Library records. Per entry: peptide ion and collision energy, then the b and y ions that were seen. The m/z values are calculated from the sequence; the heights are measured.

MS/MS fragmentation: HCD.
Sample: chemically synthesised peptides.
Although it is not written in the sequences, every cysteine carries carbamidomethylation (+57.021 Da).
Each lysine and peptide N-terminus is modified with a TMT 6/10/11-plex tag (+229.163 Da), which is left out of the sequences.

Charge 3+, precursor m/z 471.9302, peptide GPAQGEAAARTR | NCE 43
BEGIN PEAKS
455.282; 100.0 = b(3)
287.192; 71.0 = b(1)
323.193; 46.0 = y(6)++
175.119; 44.0 = y(1)
640.362; 30.0 = b(5)
583.340; 26.0 = b(4)
564.299; 22.0 = y(11)++
769.404; 19.0 = b(6)
276.167; 16.0 = y(2)
645.379; 11.0 = y(6)
831.443; 11.0 = y(8)
620.336; 10.0 = b(11)++
384.244; 9.0 = b(2)
287.675; 8.0 = y(5)++
480.254; 8.0 = y(9)++
416.225; 7.0 = y(8)++
515.773; 7.0 = y(10)++
503.305; 6.0 = y(4)
387.714; 4.0 = y(7)++
432.268; 3.0 = y(3)
569.812; 3.0 = b(10)++
774.422; 3.0 = y(7)
840.441; 3.0 = b(7)
959.502; 3.0 = y(9)
252.156; 2.0 = y(4)++
911.478; 2.0 = b(8)
216.638; 1.0 = y(3)++
END PEAKS

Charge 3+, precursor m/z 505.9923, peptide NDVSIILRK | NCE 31
BEGIN PEAKS
529.368; 100.0 = y(7)++
459.240; 73.0 = b(2)
758.425; 54.0 = b(5)
645.341; 50.0 = b(4)
376.276; 42.0 = y(1)
871.509; 21.0 = b(6)
570.851; 17.0 = b(8)++
558.308; 12.0 = b(3)
586.882; 10.0 = y(8)++
479.834; 9.0 = y(6)++
344.213; 7.0 = b(1)
379.776; 7.0 = y(4)++
323.234; 4.0 = y(3)++
984.593; 4.0 = b(7)
266.692; 3.0 = y(2)++
958.661; 3.0 = y(6)
END PEAKS

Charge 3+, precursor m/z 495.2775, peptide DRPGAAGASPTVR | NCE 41
BEGIN PEAKS
175.119; 100.0 = y(1)
506.772; 99.0 = b(9)++
687.378; 52.0 = y(7)
463.256; 39.0 = b(8)++
983.527; 38.0 = y(11)
472.288; 36.0 = y(4)
758.416; 32.0 = y(8)
559.320; 25.0 = y(5)
605.823; 25.0 = b(11)++
345.197; 20.0 = b(1)
570.318; 17.0 = y(12)++
236.648; 15.0 = y(4)++
251.153; 15.0 = b(2)++
555.299; 15.0 = b(10)++
427.738; 14.0 = b(7)++
630.357; 13.0 = y(6)
1012.537; 13.0 = b(9)
375.235; 12.0 = y(3)
886.474; 10.0 = y(10)
280.164; 9.0 = y(5)++
492.267; 9.0 = y(11)++
829.453; 9.0 = y(9)
274.187; 8.0 = y(2)
854.468; 5.0 = b(7)
925.505; 5.0 = b(8)
501.298; 4.0 = b(2)
655.357; 4.0 = b(12)++
END PEAKS

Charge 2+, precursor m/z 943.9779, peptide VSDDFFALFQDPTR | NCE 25
BEGIN PEAKS
373.219; 100.0 = y(3)
646.325; 24.0 = b(4)
531.298; 22.0 = b(3)
329.239; 14.0 = b(1)
175.119; 5.0 = y(1)
416.271; 4.0 = b(2)
488.246; 3.0 = y(4)
793.393; 3.0 = b(5)
876.457; 3.0 = y(7)
940.461; 3.0 = b(6)
947.495; 3.0 = y(8)
763.373; 2.0 = y(6)
1011.498; 2.0 = b(7)
1094.563; 2.0 = y(9)
1124.583; 2.0 = b(8)
1356.658; 2.0 = y(11)
616.305; 1.0 = y(5)
1241.631; 1.0 = y(10)
END PEAKS

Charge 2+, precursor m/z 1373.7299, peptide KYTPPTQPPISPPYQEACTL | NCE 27
BEGIN PEAKS
1274.751; 100.0 = b(7)
1078.487; 99.0 = y(9)
851.539; 71.0 = b(3)
1472.709; 30.0 = y(13)
1165.519; 23.0 = y(10)
1668.973; 16.0 = b(11)
750.491; 15.0 = b(2)
587.428; 13.0 = b(1)
1146.692; 12.0 = b(6)
1375.656; 11.0 = y(12)
1581.940; 10.0 = b(10)
834.990; 9.0 = b(11)++
981.435; 7.0 = y(8)
721.319; 6.0 = y(6)
791.474; 6.0 = b(10)++
393.180; 4.0 = y(3)
1142.125; 3.0 = b(16)++
1371.804; 3.0 = b(8)
1177.643; 2.0 = b(17)++
1895.921; 2.0 = y(17)
948.592; 1.0 = b(4)
END PEAKS

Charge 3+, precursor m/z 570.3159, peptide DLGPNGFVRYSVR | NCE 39
BEGIN PEAKS
515.303; 100.0 = b(3)
175.119; 76.0 = y(1)
345.197; 49.0 = b(1)
682.875; 45.0 = y(12)++
458.281; 31.0 = b(2)
524.283; 26.0 = y(4)
783.420; 24.0 = b(6)
626.333; 18.0 = y(11)++
361.219; 16.0 = y(3)
726.398; 13.0 = b(5)
593.333; 9.0 = b(9)++
930.488; 8.0 = b(7)
718.380; 7.0 = b(11)++
492.275; 6.0 = y(8)++
597.823; 6.0 = y(10)++
674.864; 6.0 = b(10)++
767.914; 5.0 = b(12)++
983.542; 5.0 = y(8)
274.187; 4.0 = y(2)
390.230; 3.0 = y(6)++
612.355; 2.0 = b(4)
END PEAKS

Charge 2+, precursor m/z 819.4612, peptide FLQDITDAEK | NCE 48
BEGIN PEAKS
377.239; 100.0 = b(1)
733.408; 39.0 = b(4)
376.276; 33.0 = y(1)
490.323; 26.0 = b(2)
576.355; 20.0 = y(3)
618.381; 11.0 = b(3)
505.318; 8.0 = y(2)
792.430; 4.0 = y(5)
1062.567; 4.0 = b(7)
691.382; 3.0 = y(4)
846.492; 2.0 = b(5)
905.514; 1.0 = y(6)
END PEAKS

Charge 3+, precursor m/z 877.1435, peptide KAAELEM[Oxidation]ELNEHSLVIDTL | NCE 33
BEGIN PEAKS
866.963; 100.0 = b(11)++
688.878; 80.0 = b(8)++
550.839; 70.0 = b(6)++
429.776; 66.7 = b(4)++
802.442; 56.7 = b(10)++
233.150; 50.0 = y(2)
486.318; 36.7 = b(5)++
745.420; 33.3 = b(9)++
587.428; 20.0 = b(1)
132.102; 16.7 = y(1)
365.255; 16.7 = b(3)++
979.009; 16.7 = b(13)++
348.177; 13.3 = y(3)
935.493; 13.3 = b(12)++
1085.085; 13.3 = b(15)++
294.218; 10.0 = b(1)++
329.736; 6.7 = b(2)++
END PEAKS